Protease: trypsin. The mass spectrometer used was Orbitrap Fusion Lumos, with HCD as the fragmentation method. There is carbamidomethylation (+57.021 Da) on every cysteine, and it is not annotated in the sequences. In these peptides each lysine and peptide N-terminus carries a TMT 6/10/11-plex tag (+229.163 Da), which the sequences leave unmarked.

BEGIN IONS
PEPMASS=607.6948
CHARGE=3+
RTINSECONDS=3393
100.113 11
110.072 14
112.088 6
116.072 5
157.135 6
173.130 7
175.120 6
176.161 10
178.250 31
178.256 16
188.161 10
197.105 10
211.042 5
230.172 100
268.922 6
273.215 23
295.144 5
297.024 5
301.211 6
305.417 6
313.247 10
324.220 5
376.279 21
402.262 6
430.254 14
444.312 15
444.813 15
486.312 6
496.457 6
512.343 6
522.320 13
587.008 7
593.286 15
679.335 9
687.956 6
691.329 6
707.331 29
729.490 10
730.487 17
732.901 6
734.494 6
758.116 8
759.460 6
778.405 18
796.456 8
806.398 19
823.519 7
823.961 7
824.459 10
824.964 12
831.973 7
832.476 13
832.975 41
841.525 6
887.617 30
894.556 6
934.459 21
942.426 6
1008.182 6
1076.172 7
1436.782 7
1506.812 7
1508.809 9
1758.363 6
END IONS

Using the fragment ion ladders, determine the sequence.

Converting the precursor at m/z 607.6948 (3+) to neutral mass gives 1820.063 Da.

b ladder, starting at 1.007 for a proton, read from the N-terminus:
b1 301.211: +300.204 = A with the terminal +229.16
b2 430.254: +129.043 = E
b3 593.286: +163.032 = M(+31.99)
b4 707.331: +114.045 = N
b5 806.398: +99.067 = V
b6 934.459: +128.061 = Q
From: last b ion; to: whole peptide (MH+ - H2O); difference: 868.60 = an unassigned stretch

Putting the steps together: AEM(diox)NVQ{868.60}. This is not a full sequence.

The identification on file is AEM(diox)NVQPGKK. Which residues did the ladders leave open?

868.60: PGK(tmt)K(tmt), 868.590 by calculation
Whole peptide: calculated 1820.043 Da, measured 1820.063.

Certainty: 90%
Fragment annotation: 376.279 -> y1 | 887.617 -> y4 | 444.312 -> y4^2 | 301.211 -> b1 | 430.254 -> b2 | 593.286 -> b3 | 707.331 -> b4 | 806.398 -> b5 | 934.459 -> b6 | 273.215 -> a1 | 402.262 -> a2 | 679.335 -> a4 | 778.405 -> a5 | 512.343 -> internal PGK | 230.172 -> tag ion | 444.813 -> y4^2+i